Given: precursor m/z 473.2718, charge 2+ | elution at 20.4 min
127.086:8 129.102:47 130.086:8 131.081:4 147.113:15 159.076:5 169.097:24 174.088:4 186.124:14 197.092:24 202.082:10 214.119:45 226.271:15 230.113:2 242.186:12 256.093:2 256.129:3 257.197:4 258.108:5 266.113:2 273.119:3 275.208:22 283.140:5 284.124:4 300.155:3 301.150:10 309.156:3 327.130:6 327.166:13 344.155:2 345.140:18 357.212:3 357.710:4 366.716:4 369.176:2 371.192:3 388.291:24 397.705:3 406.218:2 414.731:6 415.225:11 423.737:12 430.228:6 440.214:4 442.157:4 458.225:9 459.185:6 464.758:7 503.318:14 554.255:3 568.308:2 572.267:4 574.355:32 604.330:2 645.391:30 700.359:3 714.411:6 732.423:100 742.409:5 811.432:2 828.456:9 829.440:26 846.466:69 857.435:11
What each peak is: {"129.102": "y1-18", "130.086": "y1-17", "131.081": "int SA-28", "147.113": "y1", "159.076": "int SA", "174.088": "int NS-28", "186.124": "a2", "197.092": "b2-17", "202.082": "int NS", "214.119": "b2", "230.113": "int SAA", "242.186": "int LK", "257.197": "y2-18", "258.108": "int AAD", "273.119": "int NSA", "275.208": "y2", "283.140": "b3-18", "284.124": "b3-17", "300.155": "int ADL", "301.150": "b3", "344.155": "int NSAA", "345.140": "int SAAD", "357.212": "int DLK", "357.710": "y7-18(2+)", "366.716": "y7(2+)", "371.192": "int AADL", "388.291": "y3", "414.731": "y8-18(2+)", "415.225": "y8-17(2+)", "423.737": "y8(2+)", "464.758": "precursor-17(2+)", "503.318": "y4", "574.355": "y5", "645.391": "y6", "714.411": "y7-18", "732.423": "y7", "828.456": "y8-18", "829.440": "y8-17", "846.466": "y8"}
Call: VNSAADLKK
Est. probability: 0.99
Theoretical neutral mass: 944.5291 Da
Mass error: -0.1 ppm
Matched intensity: 81%
Bond coverage: 8 of 8
Protein: Uncharacterized protein (CHLRE_01g004450v5, A0A2K3E4Y0)
Residues: 218-226
Taxon: Chlamydomonas reinhardtii
Precursor neutral mass: 944.529 Da

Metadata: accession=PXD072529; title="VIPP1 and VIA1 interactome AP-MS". Species listed for the study: Synechocystis sp. PCC 6803 and Chlamydomonas reinhardtii. Recorded for this sample: extract: co-immunoprecipitation eluate, in-gel trypsin digest. Proteins were cut into peptides with trypsin. Which fragmentation method? HCD.